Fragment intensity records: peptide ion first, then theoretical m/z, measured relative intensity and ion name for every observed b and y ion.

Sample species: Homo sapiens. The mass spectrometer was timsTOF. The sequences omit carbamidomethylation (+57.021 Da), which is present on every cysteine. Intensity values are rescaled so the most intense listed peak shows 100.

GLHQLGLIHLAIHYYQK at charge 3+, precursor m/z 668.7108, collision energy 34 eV
<pre>
Peak: 275.171, Intensity: 41 y2
Peak: 308.172, Intensity: 67 b3
Peak: 416.756, Intensity: 100 b8^2
Peak: 436.230, Intensity: 87 b4
Peak: 438.235, Intensity: 47 y3
Peak: 485.285, Intensity: 85 b9^2
Peak: 518.285, Intensity: 52 y8^2
Peak: 541.827, Intensity: 61 b10^2
Peak: 549.314, Intensity: 38 b5
Peak: 577.346, Intensity: 37 b11^2
Peak: 586.814, Intensity: 40 y9^2
Peak: 601.298, Intensity: 51 y4
Peak: 606.336, Intensity: 20 b6
Peak: 702.417, Intensity: 98 b13^2
Peak: 719.420, Intensity: 50 b7
Peak: 728.409, Intensity: 45 y12^2
Peak: 738.357, Intensity: 39 y5
Peak: 783.949, Intensity: 30 b14^2
Peak: 784.951, Intensity: 57 y13^2
Peak: 832.504, Intensity: 40 b8
Peak: 848.980, Intensity: 67 y14^2
Peak: 851.441, Intensity: 55 y6
Peak: 917.510, Intensity: 98 y15^2
Peak: 922.478, Intensity: 80 y7
Peak: 929.510, Intensity: 53 b16^2
Peak: 969.563, Intensity: 40 b9
Peak: 1266.768, Intensity: 37 b12
</pre>

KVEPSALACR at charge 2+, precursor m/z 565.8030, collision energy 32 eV
<pre>
Peak: 357.213, Intensity: 54 b3
Peak: 541.298, Intensity: 40 b5
Peak: 590.308, Intensity: 70 y5
Peak: 677.340, Intensity: 100 y6
Peak: 774.393, Intensity: 90 y7
Peak: 903.435, Intensity: 60 y8
Peak: 1002.504, Intensity: 48 y9
</pre>

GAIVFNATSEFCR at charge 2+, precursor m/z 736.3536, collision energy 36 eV
<pre>
Peak: 242.150, Intensity: 100 b3
Peak: 335.150, Intensity: 17 y2
Peak: 341.218, Intensity: 56 b4
Peak: 482.218, Intensity: 62 y3
Peak: 488.287, Intensity: 91 b5
Peak: 602.330, Intensity: 44 b6
Peak: 611.261, Intensity: 82 y4
Peak: 673.367, Intensity: 51 b7
Peak: 698.293, Intensity: 80 y5
Peak: 799.340, Intensity: 82 y6
Peak: 870.377, Intensity: 75 y7
Peak: 984.420, Intensity: 74 y8
Peak: 1131.489, Intensity: 72 y9
Peak: 1230.557, Intensity: 48 y10
</pre>

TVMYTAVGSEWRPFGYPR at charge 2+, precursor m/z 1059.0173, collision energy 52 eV
<pre>
Peak: 435.235, Intensity: 94 y3
Peak: 492.257, Intensity: 68 y4
Peak: 667.312, Intensity: 100 b6
Peak: 736.378, Intensity: 75 y6
Peak: 1078.558, Intensity: 51 y8
</pre>

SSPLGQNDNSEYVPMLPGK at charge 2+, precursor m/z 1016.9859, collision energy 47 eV
<pre>
Peak: 272.124, Intensity: 38 b3
Peak: 301.187, Intensity: 37 y3
Peak: 385.208, Intensity: 37 b4
Peak: 414.271, Intensity: 38 y4
Peak: 442.230, Intensity: 79 b5
Peak: 545.312, Intensity: 61 y5
Peak: 642.364, Intensity: 100 y6
Peak: 684.331, Intensity: 21 b7
Peak: 741.433, Intensity: 19 y7
Peak: 799.358, Intensity: 52 b8
Peak: 904.496, Intensity: 21 y8
Peak: 913.401, Intensity: 45 b9
Peak: 1033.539, Intensity: 68 y9
Peak: 1391.607, Intensity: 44 b13
Peak: 1619.701, Intensity: 30 b15
</pre>

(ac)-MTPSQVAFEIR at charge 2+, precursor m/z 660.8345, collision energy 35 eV
<pre>
Peak: 564.314, Intensity: 100 y4
Peak: 635.351, Intensity: 64 y5
Peak: 734.420, Intensity: 73 y6
Peak: 862.478, Intensity: 30 y7
Peak: 949.510, Intensity: 53 y8
Peak: 1046.563, Intensity: 32 y9
</pre>

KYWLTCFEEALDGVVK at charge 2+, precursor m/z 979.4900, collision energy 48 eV
<pre>
Peak: 292.166, Intensity: 42 b2
Peak: 402.271, Intensity: 74 y4
Peak: 478.245, Intensity: 48 b3
Peak: 517.298, Intensity: 35 y5
Peak: 591.329, Intensity: 73 b4
Peak: 630.382, Intensity: 65 y6
Peak: 692.377, Intensity: 70 b5
Peak: 701.419, Intensity: 31 y7
Peak: 852.407, Intensity: 49 b6
Peak: 959.504, Intensity: 100 y9
Peak: 1128.518, Intensity: 9 b8
Peak: 1556.709, Intensity: 44 b12
</pre>

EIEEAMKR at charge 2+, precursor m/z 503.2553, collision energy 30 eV
<pre>
Peak: 243.134, Intensity: 45 b2
Peak: 303.214, Intensity: 25 y2
Peak: 372.177, Intensity: 25 b3
Peak: 434.254, Intensity: 14 y3
Peak: 505.292, Intensity: 38 y4
Peak: 634.334, Intensity: 100 y5
Peak: 703.297, Intensity: 34 b6
Peak: 763.377, Intensity: 78 y6
Peak: 876.461, Intensity: 12 y7
</pre>